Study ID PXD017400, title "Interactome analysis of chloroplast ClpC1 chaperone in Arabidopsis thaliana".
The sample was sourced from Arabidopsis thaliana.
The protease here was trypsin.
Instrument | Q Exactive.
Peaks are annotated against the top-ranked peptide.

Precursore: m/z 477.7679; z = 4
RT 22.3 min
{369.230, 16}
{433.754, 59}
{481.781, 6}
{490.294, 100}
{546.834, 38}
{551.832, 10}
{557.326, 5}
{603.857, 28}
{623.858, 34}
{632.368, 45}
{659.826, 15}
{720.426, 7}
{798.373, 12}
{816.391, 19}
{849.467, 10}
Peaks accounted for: y_6++ = 369.230, y_7++ = 433.754, y_8++ = 490.294, y_9++ = 546.834, y_10++ = 603.857, y_11++ = 632.368, b_9 = 816.391, y_6-NH3 = 720.426, y_7-NH3 = 849.467, y_8-NH3++ = 481.781, y_11-NH3++ = 623.858, b_9-H2O = 798.373
Assignment: TKGEAGTGNIIEAVRHVR (90%)
Modifications: none; Chemical formula: C80H138N28O26; Theoretical neutral mass: 1907.0337 Da; Cleavages seen: 6 of 17; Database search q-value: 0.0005; Order taken from the database: T1-T7, A13-R18